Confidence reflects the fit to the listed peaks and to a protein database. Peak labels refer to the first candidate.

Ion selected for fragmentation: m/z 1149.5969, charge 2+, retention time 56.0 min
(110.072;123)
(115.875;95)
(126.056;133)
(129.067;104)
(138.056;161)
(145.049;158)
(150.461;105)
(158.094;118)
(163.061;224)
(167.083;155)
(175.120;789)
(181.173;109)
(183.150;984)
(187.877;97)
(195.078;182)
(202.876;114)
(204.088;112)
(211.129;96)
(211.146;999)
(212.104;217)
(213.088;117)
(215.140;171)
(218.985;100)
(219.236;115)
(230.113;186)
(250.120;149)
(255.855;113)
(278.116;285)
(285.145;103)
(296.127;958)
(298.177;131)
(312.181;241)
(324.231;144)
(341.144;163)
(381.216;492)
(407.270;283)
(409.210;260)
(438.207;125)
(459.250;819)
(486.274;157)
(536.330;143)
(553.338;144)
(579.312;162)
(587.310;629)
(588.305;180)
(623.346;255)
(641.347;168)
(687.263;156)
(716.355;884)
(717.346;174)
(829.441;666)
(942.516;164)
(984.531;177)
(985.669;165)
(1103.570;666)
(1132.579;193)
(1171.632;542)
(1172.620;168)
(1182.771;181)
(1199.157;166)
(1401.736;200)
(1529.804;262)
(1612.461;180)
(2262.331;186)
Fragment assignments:
m/z 175.120: y1+
m/z 312.181: y2+
m/z 459.250: y3+
m/z 587.310: y4+
m/z 716.355: y5+
m/z 829.441: y6+
m/z 942.516: y7+
m/z 1171.632: y9+
m/z 158.094: y1-NH3+
m/z 984.531: y16-NH3++
m/z 296.127: b3-H2O+
m/z 409.210: b4-H2O+
m/z 623.346: b6-H2O+
m/z 298.177: int. SPL
m/z 324.231: int. PLL
m/z 553.338: int. PLLTQ
m/z 110.072: imm(H)
Proposed sequence: ESPLLTQETQTQLLQ[Deamidated]QFHR
Reliability: 95%
Modified residues: deamidation on Q15; Monoisotopic mass: 2297.1652 Da; Explained intensity: 41%; Order not shown by the fragments: E1-Q10, T11-Q12

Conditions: The analysed material came from Homo sapiens. Digestion of the proteins employed trypsin. The technique used to fragment the peptides was HCD.